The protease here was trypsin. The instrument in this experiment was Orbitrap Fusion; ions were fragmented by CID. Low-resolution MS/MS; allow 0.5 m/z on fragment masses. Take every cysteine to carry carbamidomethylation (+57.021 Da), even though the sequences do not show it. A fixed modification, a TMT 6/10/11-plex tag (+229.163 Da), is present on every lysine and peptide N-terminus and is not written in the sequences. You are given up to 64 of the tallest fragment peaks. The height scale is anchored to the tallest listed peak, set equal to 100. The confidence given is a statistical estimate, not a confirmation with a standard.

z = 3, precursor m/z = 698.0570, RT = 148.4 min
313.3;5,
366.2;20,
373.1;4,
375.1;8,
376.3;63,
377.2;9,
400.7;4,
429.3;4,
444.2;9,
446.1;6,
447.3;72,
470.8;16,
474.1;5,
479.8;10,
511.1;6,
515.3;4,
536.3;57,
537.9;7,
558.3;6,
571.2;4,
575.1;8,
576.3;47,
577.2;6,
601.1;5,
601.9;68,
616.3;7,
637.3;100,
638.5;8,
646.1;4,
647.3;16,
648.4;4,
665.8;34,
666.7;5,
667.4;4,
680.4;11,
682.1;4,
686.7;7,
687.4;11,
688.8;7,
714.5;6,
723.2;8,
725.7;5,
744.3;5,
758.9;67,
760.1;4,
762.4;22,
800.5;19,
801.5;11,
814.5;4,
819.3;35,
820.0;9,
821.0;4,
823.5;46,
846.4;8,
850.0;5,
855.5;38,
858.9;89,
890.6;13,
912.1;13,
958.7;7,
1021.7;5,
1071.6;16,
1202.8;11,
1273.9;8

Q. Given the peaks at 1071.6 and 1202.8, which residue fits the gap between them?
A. For a gap of 131.2, the match is methionine (M), with residue mass 131.0.

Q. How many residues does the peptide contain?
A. A total of 16 residues.

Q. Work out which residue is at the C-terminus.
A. K (lysine).

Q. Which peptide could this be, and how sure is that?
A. CILALSALMAGDAEAK
Conf.: very strong, 99%

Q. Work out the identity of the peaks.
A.
637.3 b10^2+
858.9 b15^2+
447.3 y2
601.9 b9^2+
758.9 b13^2+
376.3 y1
536.3 b8^2+
576.3 y3
823.5 b14^2+
819.3 y6
665.8 b11^2+
762.4 y5
800.5 b5
647.3 y4
1071.6 b8
890.6 y7
801.5 b5 isotope
687.4 b4
1202.8 b9
479.8 b7^2+
377.2 y1 isotope
723.2 b12^2+
1273.9 b10
958.7 b7
616.3 b3
577.2 y3 isotope
714.5 b12-H2O^2+
558.3 y3-H2O
850.0 b15-H2O^2+
648.4 y4 isotope
429.3 y2-H2O
814.5 b14-H2O^2+

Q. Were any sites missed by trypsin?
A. Count: 0.

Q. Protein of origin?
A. Phospholipase A-2-activating protein (PAPYR_5636, A0ABQ8UKC3), residues 767 to 782.

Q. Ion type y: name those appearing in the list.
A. y1, y2, y3, y4, y5, y6 and y7.

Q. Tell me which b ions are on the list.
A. b3, b4, b5, b7, b8, b9, b10, b11, b12, b13, b14 and b15.